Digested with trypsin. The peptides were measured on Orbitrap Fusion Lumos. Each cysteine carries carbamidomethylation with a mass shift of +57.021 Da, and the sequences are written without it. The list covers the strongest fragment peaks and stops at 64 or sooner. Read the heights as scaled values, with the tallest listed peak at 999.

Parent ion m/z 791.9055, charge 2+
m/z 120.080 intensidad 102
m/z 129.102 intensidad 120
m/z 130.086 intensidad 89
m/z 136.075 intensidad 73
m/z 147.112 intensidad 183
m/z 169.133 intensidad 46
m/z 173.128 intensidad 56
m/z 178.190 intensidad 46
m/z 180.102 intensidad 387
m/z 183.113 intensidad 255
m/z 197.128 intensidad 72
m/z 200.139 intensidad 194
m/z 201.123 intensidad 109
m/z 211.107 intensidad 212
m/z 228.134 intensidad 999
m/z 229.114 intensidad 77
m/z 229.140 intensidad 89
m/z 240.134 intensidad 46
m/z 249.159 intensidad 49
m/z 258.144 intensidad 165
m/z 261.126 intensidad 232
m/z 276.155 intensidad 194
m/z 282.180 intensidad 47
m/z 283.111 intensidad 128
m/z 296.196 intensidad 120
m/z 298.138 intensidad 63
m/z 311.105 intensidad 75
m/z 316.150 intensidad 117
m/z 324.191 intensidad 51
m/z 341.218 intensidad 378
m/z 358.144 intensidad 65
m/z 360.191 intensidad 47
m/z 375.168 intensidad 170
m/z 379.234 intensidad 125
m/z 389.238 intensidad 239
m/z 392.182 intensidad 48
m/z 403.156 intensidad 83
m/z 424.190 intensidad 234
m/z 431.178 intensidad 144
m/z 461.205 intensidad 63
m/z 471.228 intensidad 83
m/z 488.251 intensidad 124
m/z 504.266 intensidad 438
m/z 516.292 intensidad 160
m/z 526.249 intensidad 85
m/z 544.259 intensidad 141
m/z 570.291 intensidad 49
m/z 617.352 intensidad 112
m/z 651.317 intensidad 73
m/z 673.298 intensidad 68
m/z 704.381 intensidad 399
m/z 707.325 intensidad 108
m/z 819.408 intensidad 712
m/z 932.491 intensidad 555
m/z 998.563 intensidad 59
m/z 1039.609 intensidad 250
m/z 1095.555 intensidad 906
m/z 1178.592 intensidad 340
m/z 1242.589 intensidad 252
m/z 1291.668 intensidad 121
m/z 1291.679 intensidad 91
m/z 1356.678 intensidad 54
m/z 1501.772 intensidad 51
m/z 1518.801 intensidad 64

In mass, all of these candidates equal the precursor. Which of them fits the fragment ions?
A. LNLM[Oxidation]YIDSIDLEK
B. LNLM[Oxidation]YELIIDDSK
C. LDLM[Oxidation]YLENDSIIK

Answer: A

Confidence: almost certain, 99%
Ion assignments:
129.102,y1-H2O
130.086,y1-NH3
136.075,imm Y
147.112,y1
173.128,int. SI-CO
183.113,int. SI-H2O
200.139,a2
201.123,int. SI
211.107,b2-NH3
228.134,b2
258.144,y2-H2O
261.126,int. LM[Oxidation]
276.155,y2
283.111,int. M[Oxidation]Y-CO
298.138,int. IDS-H2O
311.105,int. M[Oxidation]Y
316.150,int. IDS
324.191,b3-NH3
341.218,b3
375.168,int. NLM[Oxidation]
389.238,y3
392.182,int. YID
424.190,int. LM[Oxidation]Y
431.178,int. DSID
471.228,b4-NH3
488.251,b4
504.266,y4
617.352,y5
651.317,b5
704.381,y6
819.408,y7
932.491,y8
1095.555,y9
1178.592,y10-CH4SO
1242.589,y10
1291.679,y11-CH4SO